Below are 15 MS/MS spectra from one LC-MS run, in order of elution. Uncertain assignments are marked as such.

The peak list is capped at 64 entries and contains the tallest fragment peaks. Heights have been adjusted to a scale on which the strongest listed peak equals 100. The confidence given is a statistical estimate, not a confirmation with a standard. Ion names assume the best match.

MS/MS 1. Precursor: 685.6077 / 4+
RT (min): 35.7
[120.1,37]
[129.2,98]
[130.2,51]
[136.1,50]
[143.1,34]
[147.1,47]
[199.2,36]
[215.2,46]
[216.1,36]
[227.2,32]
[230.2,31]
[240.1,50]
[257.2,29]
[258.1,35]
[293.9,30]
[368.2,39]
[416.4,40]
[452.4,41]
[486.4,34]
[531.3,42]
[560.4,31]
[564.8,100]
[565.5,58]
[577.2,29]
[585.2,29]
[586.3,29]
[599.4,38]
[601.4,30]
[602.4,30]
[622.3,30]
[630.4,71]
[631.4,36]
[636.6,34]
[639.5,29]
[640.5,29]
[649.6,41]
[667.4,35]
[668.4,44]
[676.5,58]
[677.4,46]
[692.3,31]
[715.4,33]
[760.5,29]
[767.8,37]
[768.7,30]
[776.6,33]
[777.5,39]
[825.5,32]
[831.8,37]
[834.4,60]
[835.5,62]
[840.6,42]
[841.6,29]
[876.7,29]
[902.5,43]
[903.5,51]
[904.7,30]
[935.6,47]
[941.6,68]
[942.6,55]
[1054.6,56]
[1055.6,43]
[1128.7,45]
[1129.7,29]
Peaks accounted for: 147.1 y1, 599.4 y5, 941.6 y8, 1054.6 y9, 776.6 y13^2, 257.2 b2, 486.4 b4, 715.4 b6, 639.5 y11-H2O^2, 129.2 y1-H2O or b2^2, 840.6 y7 or y14^2, 1055.6 y9 M+1
Likeliest peptide: KQTQTQSQEQQQQIITLQHDLSK isolated at M+1 [99%]
Mods: none | Formula: C114H192N36O42

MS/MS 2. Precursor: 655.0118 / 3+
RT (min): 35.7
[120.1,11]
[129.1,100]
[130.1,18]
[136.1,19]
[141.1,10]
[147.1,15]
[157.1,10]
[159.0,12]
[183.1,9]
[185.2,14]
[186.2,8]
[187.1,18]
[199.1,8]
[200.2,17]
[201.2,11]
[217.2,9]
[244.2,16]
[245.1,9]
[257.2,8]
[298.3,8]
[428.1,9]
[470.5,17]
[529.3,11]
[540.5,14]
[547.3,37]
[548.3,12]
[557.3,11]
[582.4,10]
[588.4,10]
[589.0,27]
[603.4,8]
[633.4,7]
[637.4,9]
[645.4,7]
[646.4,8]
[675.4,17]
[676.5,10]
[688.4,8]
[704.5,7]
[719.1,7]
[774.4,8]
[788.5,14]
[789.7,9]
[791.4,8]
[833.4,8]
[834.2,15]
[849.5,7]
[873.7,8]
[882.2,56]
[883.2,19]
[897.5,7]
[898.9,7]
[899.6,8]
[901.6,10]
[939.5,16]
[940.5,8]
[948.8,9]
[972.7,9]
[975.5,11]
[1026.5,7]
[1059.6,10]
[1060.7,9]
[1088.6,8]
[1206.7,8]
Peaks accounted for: 147.1 y1, 547.3 y5, 675.4 y6, 788.5 y7, 901.6 y8, 972.7 y9, 1059.6 y10, 1206.7 y11, 833.4 y15^2, 882.2 y16^2, 200.2 b2, 257.2 b5^2, 129.1 y1-H2O, 244.2 y2-H2O, 529.3 y5-H2O, 183.1 b2-NH3, 899.6 b17-H2O^2, 120.1 Imm-F, 548.3 y5 M+1
Likeliest peptide: AKPSENEFSALLKPTSDK isolated at M+1 [99%]
Mods: none | Formula: C86H140N22O30

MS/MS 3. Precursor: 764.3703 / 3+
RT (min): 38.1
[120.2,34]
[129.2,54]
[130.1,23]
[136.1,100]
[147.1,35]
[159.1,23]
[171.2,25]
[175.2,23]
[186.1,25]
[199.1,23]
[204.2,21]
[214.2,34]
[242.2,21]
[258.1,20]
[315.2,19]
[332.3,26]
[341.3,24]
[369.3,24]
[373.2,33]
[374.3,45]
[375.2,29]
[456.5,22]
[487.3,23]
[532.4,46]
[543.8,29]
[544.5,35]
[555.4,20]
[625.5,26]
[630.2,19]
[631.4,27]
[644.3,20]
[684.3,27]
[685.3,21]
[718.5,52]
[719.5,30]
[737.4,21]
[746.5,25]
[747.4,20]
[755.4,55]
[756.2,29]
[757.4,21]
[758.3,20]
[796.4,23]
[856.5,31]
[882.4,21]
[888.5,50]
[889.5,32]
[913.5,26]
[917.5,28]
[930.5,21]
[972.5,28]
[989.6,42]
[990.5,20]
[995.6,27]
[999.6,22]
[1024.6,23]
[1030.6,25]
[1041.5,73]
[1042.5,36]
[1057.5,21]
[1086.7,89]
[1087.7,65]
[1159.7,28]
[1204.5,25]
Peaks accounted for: 147.1 y1, 204.2 y2, 332.3 y3, 532.4 y5, 631.4 y6, 718.5 y7, 888.5 y9, 989.6 y10, 1086.7 y11, 543.8 y11^2, 625.5 y12^2, 555.4 b5, 684.3 b6, 755.4 b7, 856.5 b8, 913.5 b9, 1041.5 b10, 1204.5 b11, 129.2 y1-H2O, 186.1 y2-H2O, 315.2 y3-NH3, 171.2 b2-H2O, 737.4 b7-H2O, 136.1 Imm-Y, 719.5 y7 M+1, 756.2 b7 M+1, 889.5 y9 M+1, 990.5 y10 M+1, 1042.5 b10 M+1, 1087.7 y11 M+1
Likeliest peptide: TSHDNEATGQYPTGLSVSIQGK isolated at M+1 [99%]
Mods: none | Formula: C96H152N28O37

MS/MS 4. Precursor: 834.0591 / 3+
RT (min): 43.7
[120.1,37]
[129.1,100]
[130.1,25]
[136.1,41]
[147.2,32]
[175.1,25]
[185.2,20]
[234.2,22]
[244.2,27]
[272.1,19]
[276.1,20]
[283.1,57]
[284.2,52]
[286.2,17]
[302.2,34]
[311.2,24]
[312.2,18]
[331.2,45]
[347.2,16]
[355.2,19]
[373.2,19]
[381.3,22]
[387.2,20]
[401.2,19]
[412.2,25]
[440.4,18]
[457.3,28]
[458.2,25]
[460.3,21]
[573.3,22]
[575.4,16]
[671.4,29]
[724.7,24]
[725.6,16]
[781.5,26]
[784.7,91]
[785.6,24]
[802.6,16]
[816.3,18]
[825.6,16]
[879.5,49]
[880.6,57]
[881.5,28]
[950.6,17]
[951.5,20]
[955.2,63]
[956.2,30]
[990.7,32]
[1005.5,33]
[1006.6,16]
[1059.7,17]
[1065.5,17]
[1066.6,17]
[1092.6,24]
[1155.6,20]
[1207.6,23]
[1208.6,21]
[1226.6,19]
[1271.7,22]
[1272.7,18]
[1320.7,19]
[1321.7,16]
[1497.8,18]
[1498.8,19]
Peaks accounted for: 457.3 y4, 671.4 y6, 784.7 y7, 1059.7 y9, 1271.7 y11, 1497.8 y13, 955.2 y17^2, 990.7 y18^2, 185.2 b2-H2O, 272.1 b3-H2O, 373.2 b4-H2O, 573.3 b6-H2O, 175.1 y1 or a2, 120.1 Imm-F, 785.6 y7 M+1, 1272.7 y11 M+1, 1498.8 y13 M+1
Likeliest peptide: SDSTEAPADKPEPDFQLVDNPAR isolated at M+1 [90%]
Mods: none | Formula: C106H163N29O41

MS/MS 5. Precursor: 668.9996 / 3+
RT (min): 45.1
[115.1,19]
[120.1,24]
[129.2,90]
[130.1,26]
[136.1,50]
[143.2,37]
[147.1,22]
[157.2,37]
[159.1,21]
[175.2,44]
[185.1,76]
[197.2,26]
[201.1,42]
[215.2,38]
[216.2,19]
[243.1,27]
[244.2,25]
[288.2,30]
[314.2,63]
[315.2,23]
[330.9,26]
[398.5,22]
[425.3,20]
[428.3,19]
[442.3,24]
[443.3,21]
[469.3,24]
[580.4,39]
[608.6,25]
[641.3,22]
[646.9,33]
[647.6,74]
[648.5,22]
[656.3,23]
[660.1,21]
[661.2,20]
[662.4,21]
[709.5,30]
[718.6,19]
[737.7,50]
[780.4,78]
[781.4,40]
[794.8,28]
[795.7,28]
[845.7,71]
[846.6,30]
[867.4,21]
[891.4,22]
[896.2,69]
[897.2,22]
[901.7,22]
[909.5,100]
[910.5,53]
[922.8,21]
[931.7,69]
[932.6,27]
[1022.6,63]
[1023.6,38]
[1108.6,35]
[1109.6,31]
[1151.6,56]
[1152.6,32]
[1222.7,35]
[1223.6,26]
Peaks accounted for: 175.2 y1, 288.2 y2, 442.3 y4, 718.6 y6, 656.3 y11^2, 737.7 y12^2, 794.8 y13^2, 845.7 y14^2, 896.2 y15^2, 931.7 y16^2, 143.2 b2, 157.2 y1-H2O, 425.3 y4-NH3, 115.1 a2, 136.1 Imm-Y
Likeliest peptide: AAATTDYYTRGDYIPGIR isolated at M+1 [99%]
Mods: none | Formula: C89H134N24O29

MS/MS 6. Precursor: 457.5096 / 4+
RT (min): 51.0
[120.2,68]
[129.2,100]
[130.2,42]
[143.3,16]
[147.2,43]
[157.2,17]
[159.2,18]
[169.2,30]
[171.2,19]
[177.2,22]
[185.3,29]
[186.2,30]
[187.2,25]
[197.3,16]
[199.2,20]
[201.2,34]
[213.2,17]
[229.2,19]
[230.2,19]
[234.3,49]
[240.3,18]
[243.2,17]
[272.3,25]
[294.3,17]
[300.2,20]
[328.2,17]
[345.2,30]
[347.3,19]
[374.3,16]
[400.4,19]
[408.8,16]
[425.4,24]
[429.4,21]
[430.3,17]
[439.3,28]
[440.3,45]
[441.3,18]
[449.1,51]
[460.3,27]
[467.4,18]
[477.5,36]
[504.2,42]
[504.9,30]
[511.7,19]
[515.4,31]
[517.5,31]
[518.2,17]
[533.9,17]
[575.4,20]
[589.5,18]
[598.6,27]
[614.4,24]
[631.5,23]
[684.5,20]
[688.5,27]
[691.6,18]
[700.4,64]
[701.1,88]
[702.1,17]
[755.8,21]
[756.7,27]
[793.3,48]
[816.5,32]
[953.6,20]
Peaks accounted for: 147.2 y1, 234.3 y2, 347.3 y3, 460.3 y4, 575.4 y5, 688.5 y6, 816.5 y7, 953.6 y8, 477.5 y8^2, 533.9 y9^2, 598.6 y10^2, 700.4 y12^2, 793.3 y14^2, 631.5 b7, 614.4 b7-NH3, 129.2 b2 or y1-H2O, 120.2 Imm-F
Likeliest peptide: GALGQGFELHKIDLLSK isolated at M+1 [99%]
Mods: none | Formula: C83H136N22O24

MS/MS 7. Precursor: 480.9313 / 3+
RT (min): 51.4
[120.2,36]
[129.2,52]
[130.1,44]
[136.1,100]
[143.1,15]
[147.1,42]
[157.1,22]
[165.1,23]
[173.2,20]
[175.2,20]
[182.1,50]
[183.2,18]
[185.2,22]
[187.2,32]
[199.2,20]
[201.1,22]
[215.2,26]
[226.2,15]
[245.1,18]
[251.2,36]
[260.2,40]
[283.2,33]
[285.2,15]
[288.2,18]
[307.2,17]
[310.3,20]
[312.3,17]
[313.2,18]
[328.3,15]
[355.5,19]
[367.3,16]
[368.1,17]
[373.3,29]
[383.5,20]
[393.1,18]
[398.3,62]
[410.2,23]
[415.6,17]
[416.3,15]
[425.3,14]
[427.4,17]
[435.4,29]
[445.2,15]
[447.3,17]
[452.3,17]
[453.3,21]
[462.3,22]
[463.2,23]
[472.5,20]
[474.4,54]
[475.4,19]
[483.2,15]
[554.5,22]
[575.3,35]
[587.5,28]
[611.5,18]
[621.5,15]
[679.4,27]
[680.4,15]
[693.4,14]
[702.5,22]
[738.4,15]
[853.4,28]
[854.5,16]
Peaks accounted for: 147.1 y1, 260.2 y2, 373.3 y3, 187.2 y3^2, 474.4 y4, 587.5 y5, 702.5 y6, 185.2 b2, 313.2 b3, 575.3 b5, 288.2 b5^2, 738.4 b6, 853.4 b7, 427.4 b7^2, 129.2 y1-H2O, 285.2 a3, 157.1 a2 or b3^2, 120.2 Imm-F, 136.1 Imm-Y, 475.4 y4 M+1, 854.5 b7 M+1
Likeliest peptide: SPKFDYDITLLK isolated at M+1 [99%]
Mods: none | Formula: C68H106N14O20

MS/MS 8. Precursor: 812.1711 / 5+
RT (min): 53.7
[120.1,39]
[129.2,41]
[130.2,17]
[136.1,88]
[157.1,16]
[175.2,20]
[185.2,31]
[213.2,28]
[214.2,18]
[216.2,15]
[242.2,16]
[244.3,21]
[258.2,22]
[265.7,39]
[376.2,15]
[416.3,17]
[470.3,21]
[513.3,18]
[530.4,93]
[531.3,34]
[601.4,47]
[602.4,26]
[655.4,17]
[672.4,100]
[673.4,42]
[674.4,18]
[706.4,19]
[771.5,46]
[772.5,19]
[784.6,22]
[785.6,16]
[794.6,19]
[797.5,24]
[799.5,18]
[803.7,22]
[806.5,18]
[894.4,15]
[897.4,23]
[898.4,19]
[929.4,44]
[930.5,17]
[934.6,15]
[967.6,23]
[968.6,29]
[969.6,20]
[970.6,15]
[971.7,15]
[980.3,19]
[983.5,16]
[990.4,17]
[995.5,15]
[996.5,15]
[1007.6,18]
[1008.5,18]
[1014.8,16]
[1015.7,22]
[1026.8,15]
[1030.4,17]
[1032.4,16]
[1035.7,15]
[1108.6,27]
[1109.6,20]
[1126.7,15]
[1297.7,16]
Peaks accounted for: 175.2 y1, 530.4 y5, 265.7 y5^2, 601.4 y6, 672.4 y7, 771.5 y8, 934.6 y9, 1108.6 y11, 1026.8 y19^2, 157.1 b2, 258.2 b3, 1007.6 b9, 416.3 y4-NH3, 513.3 y5-NH3, 655.4 y7-NH3, 470.3 b5-H2O, 990.4 b9-NH3, 129.2 a2, 120.1 Imm-F, 136.1 Imm-Y, 531.3 y5 M+1, 673.4 y7 M+1, 772.5 y8 M+1, 1109.6 y11 M+1
Likeliest peptide: VGTETFENEFTSGDGKPAHKDFGEFYGSSYVAAPNGSR isolated at M+1 [85%]
Mods: none | Formula: C179H255N47O62

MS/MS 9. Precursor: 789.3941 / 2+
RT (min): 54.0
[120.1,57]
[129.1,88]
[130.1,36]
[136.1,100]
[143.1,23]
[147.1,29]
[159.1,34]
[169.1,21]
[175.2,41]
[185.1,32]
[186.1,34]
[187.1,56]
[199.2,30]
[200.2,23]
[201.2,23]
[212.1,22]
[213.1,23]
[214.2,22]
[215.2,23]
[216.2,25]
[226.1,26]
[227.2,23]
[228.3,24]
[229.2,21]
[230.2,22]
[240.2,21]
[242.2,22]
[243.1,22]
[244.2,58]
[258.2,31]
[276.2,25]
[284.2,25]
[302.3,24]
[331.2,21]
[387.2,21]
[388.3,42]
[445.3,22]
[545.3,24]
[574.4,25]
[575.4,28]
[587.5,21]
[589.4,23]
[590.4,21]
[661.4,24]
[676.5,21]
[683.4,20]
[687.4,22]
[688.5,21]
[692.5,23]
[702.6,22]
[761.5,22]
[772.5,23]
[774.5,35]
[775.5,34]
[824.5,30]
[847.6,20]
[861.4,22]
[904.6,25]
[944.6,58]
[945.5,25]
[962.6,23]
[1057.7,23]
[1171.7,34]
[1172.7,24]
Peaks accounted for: 147.1 y1, 331.2 y3, 388.3 y4, 574.4 y5, 687.4 y6, 774.5 y7, 944.6 y9, 1057.7 y10, 1171.7 y12, 187.1 b2, 244.2 b3, 129.1 y1-H2O, 169.1 b2-H2O, 226.1 b3-H2O, 159.1 a2, 216.2 a3 or y2-H2O, 136.1 Imm-Y, 945.5 y9 M+1, 1172.7 y12 M+1
Likeliest peptide: DAGYGGLGLSIE[Carbamidomethyl]GPSK [75%]

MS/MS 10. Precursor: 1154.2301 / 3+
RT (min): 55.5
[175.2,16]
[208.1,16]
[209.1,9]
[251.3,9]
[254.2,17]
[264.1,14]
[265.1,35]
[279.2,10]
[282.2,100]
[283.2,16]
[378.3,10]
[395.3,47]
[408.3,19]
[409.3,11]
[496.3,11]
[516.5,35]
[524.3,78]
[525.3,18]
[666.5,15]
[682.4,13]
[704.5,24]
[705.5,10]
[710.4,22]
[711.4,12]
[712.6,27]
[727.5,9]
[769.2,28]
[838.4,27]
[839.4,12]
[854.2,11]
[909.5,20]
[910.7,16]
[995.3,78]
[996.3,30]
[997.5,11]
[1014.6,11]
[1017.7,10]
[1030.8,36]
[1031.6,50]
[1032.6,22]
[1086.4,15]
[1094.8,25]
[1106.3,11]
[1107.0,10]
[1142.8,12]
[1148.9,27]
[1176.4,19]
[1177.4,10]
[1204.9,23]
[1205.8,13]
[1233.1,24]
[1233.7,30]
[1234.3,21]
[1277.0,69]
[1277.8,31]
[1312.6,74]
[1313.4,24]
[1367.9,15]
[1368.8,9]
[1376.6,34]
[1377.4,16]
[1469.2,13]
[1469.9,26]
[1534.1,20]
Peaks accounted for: 175.2 y1, 704.5 y6, 1031.6 y9, 516.5 y9^2, 712.6 y13^2, 769.2 y14^2, 854.2 y16^2, 995.3 y19^2, 1030.8 y20^2, 1094.8 y21^2, 1176.4 y22^2, 1204.9 y23^2, 1233.1 y24^2, 1277.0 y25^2, 1312.6 y26^2, 1376.6 y27^2, 1469.2 y28^2, 1534.1 y29^2, 1106.3 y31^3, 282.2 b2, 395.3 b3, 524.3 b4, 710.4 b5, 838.4 b6, 909.5 b7, 1014.6 y9-NH3, 264.1 b2-H2O, 254.2 a2, 496.3 a4, 682.4 a5, 525.3 b4 M+1, 705.5 y6 M+1, 711.4 b5 M+1, 839.4 b6 M+1, 1032.6 y9 M+1
Likeliest peptide: [Carbamidomethyl]-SHLEWQASGGYQAPANAVLGGYDNGRPVYVAR [55%]; else SH[Carbamidomethyl]LEWQASGGYQAPANAVLGGYDNGRPVYVAR [15%]
The doubt is over which residue is modified.

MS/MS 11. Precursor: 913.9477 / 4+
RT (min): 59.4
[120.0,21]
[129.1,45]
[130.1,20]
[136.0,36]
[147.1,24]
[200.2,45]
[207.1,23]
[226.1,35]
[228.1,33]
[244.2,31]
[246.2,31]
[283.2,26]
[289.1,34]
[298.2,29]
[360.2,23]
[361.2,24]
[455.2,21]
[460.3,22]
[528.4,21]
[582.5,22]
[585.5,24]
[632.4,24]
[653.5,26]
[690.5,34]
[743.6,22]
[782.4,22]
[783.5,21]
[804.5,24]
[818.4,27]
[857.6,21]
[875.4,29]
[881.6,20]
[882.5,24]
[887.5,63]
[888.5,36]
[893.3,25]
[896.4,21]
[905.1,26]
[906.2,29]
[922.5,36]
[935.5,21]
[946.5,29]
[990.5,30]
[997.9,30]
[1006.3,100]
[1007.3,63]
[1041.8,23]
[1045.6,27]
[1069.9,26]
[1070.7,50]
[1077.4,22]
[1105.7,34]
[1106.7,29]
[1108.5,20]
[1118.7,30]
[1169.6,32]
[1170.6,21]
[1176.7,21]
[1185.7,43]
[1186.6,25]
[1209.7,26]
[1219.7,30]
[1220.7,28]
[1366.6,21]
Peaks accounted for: 147.1 y1, 246.2 y2, 361.2 y3, 460.3 y4, 632.4 y6, 804.5 y8, 875.4 y9, 990.5 y10, 1118.7 y11, 1219.7 y12, 1366.6 y13, 1006.3 y19^2, 1041.8 y20^2, 1069.9 y21^2, 1105.7 y22^2, 1185.7 y23^2, 887.5 b9, 1169.6 b12, 585.5 b12^2, 129.1 y1-H2O, 228.1 y2-H2O, 1176.7 y23-H2O^2, 207.1 a2, 120.0 Imm-F, 136.0 Imm-Y, 888.5 b9 M+1, 1170.6 b12 M+1, 1220.7 y12 M+1
Likeliest peptide: AYAKGPGLEPQGIC[Carbamidomethyl]AGAPAEFTVFTKDAGDGDVDVK isolated at M+1 [99%]
Mods: carbamidomethylation on C14 | Formula: C161H247N41O54S

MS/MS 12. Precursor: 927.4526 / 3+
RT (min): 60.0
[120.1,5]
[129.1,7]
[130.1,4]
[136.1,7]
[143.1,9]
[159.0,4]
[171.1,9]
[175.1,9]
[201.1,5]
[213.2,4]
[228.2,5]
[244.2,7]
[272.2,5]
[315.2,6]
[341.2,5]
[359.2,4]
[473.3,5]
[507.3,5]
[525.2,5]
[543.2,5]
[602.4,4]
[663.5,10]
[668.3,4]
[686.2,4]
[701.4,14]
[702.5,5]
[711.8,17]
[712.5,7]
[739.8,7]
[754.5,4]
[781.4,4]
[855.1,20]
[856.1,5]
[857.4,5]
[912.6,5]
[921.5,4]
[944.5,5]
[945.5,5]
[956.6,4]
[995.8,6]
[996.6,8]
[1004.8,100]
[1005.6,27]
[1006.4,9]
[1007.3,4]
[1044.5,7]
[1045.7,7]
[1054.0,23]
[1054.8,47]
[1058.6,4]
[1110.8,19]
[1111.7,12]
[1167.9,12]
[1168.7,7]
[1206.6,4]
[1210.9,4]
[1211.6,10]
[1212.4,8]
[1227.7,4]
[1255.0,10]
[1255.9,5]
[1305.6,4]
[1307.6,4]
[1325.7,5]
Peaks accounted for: 175.1 y1, 602.4 y5, 701.4 y6, 1044.5 y9, 739.8 y12^2, 855.1 y14^2, 912.6 y15^2, 1004.8 y17^2, 1054.0 y18^2, 1110.8 y19^2, 1167.9 y20^2, 1255.0 y22^2, 171.1 b2, 272.2 b3, 956.6 b10, 543.2 b6-NH3, 754.5 b8-H2O, 143.1 a2, 244.2 a3, 136.1 Imm-Y, 702.5 y6 M+1
Likeliest peptide: GLTSSNIVPSDTERYDVEDVENAIR isolated at M+1 [98%]
Mods: none | Formula: C116H187N33O46

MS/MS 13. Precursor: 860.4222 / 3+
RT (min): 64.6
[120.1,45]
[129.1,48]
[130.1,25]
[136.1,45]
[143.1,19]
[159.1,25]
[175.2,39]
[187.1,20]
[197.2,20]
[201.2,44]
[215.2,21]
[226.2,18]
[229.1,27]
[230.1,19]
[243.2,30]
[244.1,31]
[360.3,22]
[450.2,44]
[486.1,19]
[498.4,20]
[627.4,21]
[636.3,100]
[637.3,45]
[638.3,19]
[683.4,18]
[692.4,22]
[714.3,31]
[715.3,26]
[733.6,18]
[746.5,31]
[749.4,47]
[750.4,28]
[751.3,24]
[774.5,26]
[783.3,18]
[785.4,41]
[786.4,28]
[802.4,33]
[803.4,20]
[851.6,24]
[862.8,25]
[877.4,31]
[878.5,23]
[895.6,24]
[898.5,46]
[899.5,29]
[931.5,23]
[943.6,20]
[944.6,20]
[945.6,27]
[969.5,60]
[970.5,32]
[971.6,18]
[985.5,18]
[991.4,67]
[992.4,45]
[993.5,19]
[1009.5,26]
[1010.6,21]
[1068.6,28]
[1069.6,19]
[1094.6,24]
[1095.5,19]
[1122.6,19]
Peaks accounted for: 175.2 y1, 627.4 y4, 714.3 y5, 785.4 y6, 898.5 y7, 969.5 y8, 1068.6 y9, 229.1 b2, 360.3 b3, 1009.5 b8, 1122.6 b9, 746.5 b13-H2O^2, 201.2 a2, 1094.6 a9, 120.1 Imm-F, 136.1 Imm-Y, 899.5 y7 M+1, 970.5 y8 M+1, 1069.6 y9 M+1
Likeliest peptide: DIMYKPNFISAQTVALASEYC[Carbamidomethyl]R isolated at M+2 [99%]
Mods: carbamidomethylation on C21 | Formula: C114H177N29O35S2

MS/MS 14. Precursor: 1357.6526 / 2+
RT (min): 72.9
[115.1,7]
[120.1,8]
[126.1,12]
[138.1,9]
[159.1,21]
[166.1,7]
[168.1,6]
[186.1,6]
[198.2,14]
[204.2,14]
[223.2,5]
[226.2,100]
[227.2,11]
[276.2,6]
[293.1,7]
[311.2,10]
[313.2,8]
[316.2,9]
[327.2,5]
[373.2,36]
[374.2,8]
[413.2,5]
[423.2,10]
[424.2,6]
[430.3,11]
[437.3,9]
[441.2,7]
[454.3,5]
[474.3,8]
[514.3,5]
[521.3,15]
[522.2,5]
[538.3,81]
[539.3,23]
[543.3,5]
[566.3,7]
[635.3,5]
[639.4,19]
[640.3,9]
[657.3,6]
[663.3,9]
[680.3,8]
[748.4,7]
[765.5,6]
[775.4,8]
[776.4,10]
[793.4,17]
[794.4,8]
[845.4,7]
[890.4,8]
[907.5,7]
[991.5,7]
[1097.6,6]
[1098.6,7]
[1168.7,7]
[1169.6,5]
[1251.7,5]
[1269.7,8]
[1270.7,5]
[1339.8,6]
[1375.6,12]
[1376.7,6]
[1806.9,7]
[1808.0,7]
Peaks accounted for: 166.1 y1, 313.2 y2, 441.2 y3, 538.3 y4, 639.4 y5, 991.5 y9, 1806.9 y17, 437.3 b3, 566.3 b4, 680.3 b5, 793.4 b6, 907.5 b7, 1375.6 b12, 423.2 y3-H2O, 521.3 y4-NH3, 663.3 b5-NH3, 775.4 b6-H2O, 776.4 b6-NH3, 890.4 b7-NH3, 223.2 a2, 765.5 a6, 120.1 Imm-F, 159.1 Imm-W, 522.2 y4-NH3 M+1, 539.3 y4 M+1, 640.3 y5 M+1, 794.4 b6 M+1, 1376.7 b12 M+1, 1808.0 y17 M+1
Likeliest peptide: SYWENLNPASGRPYSPALATPQFF isolated at M+1 [98%]
Mods: none | Formula: C127H177N31O36

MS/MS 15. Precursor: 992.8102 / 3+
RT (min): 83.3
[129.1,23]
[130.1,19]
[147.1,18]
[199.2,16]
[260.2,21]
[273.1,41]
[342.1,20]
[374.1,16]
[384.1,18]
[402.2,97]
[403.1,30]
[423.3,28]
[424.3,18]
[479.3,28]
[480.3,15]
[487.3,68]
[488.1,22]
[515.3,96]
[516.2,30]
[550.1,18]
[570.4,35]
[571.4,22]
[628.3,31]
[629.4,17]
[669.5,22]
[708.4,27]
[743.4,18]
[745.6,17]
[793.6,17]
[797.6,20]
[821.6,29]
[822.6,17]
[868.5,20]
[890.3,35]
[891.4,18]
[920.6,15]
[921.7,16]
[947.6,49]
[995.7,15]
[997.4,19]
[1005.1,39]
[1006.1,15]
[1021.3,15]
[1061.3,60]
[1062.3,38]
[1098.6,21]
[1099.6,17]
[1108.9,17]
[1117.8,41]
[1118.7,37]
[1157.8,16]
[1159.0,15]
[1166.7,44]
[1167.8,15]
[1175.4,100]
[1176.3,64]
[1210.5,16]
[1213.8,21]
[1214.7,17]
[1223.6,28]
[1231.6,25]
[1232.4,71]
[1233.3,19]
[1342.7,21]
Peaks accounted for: 147.1 y1, 260.2 y2, 423.3 y3, 570.4 y4, 669.5 y5, 797.6 y6, 868.5 y7, 1098.6 y9, 550.1 y9^2, 1213.8 y10, 1342.7 y11, 890.3 y15^2, 1061.3 y18^2, 1117.8 y19^2, 745.6 y19^3, 1175.4 y20^2, 1231.6 y21^2, 273.1 b2, 402.2 b3, 515.3 b4, 628.3 b5, 743.4 b6, 995.7 y17-H2O^2, 384.1 b3-H2O, 374.1 a3, 487.3 a4, 821.6 y14^2 or y21^3, 403.1 b3 M+1, 516.2 b4 M+1, 1099.6 y9 M+1, 1214.7 y10 M+1
Likeliest peptide: C[Pyro-carbamidomethyl]EEILDLLDNHVEAEDTEAKVFYLK [75%]

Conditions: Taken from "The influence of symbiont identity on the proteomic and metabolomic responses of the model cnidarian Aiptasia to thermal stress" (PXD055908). This one is from Exaiptasia diaphana. Host fraction separated from symbionts by centrifugation, freeze-dried; proteins from metabolite-extraction pellet by filter-aided prep (SDC, reduction, alkylation, trypsin), C18 desalting; nanoLC C18 gradient, Orbitrap Fusion Lumos DDA top-20 HCD, ion-trap MS2. Digest: trypsin. Mass spectrometer: Orbitrap Fusion Lumos. Fragmentation method: HCD. Fragment tolerance: 0.5 m/z.